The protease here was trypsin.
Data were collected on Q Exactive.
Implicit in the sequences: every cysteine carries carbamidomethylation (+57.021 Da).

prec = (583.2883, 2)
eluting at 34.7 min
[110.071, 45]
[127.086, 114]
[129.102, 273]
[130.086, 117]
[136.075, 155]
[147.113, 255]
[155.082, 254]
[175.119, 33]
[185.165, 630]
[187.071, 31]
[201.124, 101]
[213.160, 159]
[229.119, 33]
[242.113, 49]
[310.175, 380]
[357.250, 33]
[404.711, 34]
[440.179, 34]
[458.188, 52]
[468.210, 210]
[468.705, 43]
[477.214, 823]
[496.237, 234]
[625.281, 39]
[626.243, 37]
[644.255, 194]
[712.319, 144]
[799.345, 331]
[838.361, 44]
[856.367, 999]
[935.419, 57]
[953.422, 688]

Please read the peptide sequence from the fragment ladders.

A precursor at m/z 583.2883 with charge 2+ means a neutral mass of 1164.562 Da.

y fragments, read from the C-terminus, starting with one water and one proton (19.018):
y1 147.113: +128.095 = K
y2 310.175: +163.062 = Y
y(n) 496.237: +186.062 = a gap that may be W, or A + D, or E + G (this step gives no order)
y(n) 625.281: +129.044 = E
y(n) 712.319: +87.038 = S
y(n) 799.345: +87.026 = S
y(n) 856.367: +57.022 = G
y(n) 953.422: +97.055 = P
From the final y ion to the whole peptide (MH+): 212.15 = a gap that may be L/I + V (this step gives no order)

What the steps support is [gap 212.15]PGSSE[gap 186.062]YK; they leave the rest open.

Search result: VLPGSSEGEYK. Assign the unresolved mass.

- VL: calculated 212.152, observed 212.15
- GE: calculated 186.064, observed 186.062
Peptide mass: 1164.566 Da (calculated).

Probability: 0.99
Peak assignments: 127.086 internal PG-CO | 129.102 y1-H2O | 130.086 y1-NH3 | 136.075 imm Y | 147.113 y1 | 155.082 internal PG | 185.165 a2 | 187.071 internal EG | 213.160 b2 | 242.113 internal PGS | 310.175 y2 | 458.188 internal PGSSE | 468.210 y9-H2O++ | 468.705 y9-NH3++ | 477.214 y9++ | 496.237 y4 | 625.281 y5 | 712.319 y6 | 799.345 y7 | 838.361 y8-H2O | 856.367 y8 | 935.419 y9-H2O | 953.422 y9